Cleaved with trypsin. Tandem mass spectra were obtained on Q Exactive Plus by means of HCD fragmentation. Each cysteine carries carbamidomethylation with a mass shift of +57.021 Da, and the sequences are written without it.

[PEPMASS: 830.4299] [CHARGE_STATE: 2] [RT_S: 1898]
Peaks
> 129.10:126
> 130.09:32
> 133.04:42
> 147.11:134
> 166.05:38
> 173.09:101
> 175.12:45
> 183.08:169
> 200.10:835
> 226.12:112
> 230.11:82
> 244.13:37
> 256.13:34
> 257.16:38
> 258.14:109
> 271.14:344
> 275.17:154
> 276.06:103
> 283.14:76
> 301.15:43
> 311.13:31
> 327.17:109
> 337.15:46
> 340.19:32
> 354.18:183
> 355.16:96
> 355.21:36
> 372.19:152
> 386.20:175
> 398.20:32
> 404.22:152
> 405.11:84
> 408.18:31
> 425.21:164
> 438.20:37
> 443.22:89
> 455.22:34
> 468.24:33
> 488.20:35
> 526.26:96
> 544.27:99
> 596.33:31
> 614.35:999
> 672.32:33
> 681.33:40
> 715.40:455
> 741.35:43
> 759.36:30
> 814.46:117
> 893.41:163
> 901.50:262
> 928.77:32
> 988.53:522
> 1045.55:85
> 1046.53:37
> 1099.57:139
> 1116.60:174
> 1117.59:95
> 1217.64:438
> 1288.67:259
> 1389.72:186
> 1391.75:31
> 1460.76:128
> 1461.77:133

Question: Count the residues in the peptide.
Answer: The peptide has 16 residues.

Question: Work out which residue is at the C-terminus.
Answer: Lysine, symbol K.

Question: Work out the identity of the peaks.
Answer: 147.11: y1; 275.17: y2; 404.22: y3; 614.35: y5; 715.40: y6; 814.46: y7; 901.50: y8; 988.53: y9; 1116.60: y10; 1217.64: y11; 1288.67: y12; 1389.72: y13; 1460.76: y14; 200.10: b2; 271.14: b3; 372.19: b4; 443.22: b5; 544.27: b6; 759.36: b8; 129.10: y1-H2O; 130.09: y1-NH3; 257.16: y2-H2O; 258.14: y2-NH3; 386.20: y3-H2O; 596.33: y5-H2O; 1099.57: y10-NH3; 183.08: b2-NH3; 354.18: b4-H2O; 355.16: b4-NH3; 425.21: b5-H2O; 526.26: b6-H2O; 741.35: b8-H2O; 173.09: int(AT); 226.12: int(ATA-H2O); 230.11: int(TQ); 244.13: int(ATA); 283.14: int(QAT-H2O); 301.15: int(QAT); 340.19: int(PIE); 468.24: int(PIEQ); 1461.77: y14 iso1

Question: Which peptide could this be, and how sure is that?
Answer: AQATATQSSVTPIEQK, 0.99